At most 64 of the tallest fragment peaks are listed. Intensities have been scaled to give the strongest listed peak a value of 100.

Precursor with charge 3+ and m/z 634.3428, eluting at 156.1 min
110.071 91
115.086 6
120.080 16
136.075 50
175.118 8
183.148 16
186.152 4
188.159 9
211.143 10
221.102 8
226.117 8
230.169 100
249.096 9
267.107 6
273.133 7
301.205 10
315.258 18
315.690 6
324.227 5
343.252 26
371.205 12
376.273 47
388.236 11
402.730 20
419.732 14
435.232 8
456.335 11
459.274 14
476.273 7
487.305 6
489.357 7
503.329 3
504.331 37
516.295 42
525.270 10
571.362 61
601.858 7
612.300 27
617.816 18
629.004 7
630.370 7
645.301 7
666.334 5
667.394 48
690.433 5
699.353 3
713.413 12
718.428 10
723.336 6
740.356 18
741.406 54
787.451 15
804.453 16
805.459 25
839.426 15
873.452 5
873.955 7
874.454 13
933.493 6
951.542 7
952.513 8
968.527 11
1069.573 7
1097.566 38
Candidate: [TMT6plex]-LLDFSYEHYQK[TMT6plex]
Match probability: 0.99
Modifications: a TMT 6/10/11-plex tag on the N-terminus and a TMT 6/10/11-plex tag on K11; Elemental formula: C84[13C]8H135N17[15N]2O24; Calculated mass: 1900.0136 Da; Matched intensity: 62%; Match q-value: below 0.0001; Measured neutral mass: 1900.007 Da
Peak identities: immonium H at 110.071; immonium F at 120.080; immonium Y at 136.075; tag ion at 230.169; int EH-18 at 249.096; int EH at 267.107; a1 at 315.258; b1 at 343.252; y1 at 376.273; y4^2 at 402.730; b2 at 456.335; y2-17 at 487.305; y2 at 504.331; b3 at 571.362; b8^2 at 617.816; y3 at 667.394; a4 at 690.433; b9^2 at 699.353; b4 at 718.428; b5-18 at 787.451; y4 at 804.453; b5 at 805.459; y5 at 933.493; b6 at 968.527; a7 at 1069.573; b7 at 1097.566

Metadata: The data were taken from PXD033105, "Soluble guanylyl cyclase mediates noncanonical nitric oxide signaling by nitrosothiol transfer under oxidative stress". The study's record names Mus musculus and Rattus norvegicus. The digestion used trypsin. These spectra were measured on Q Exactive HF.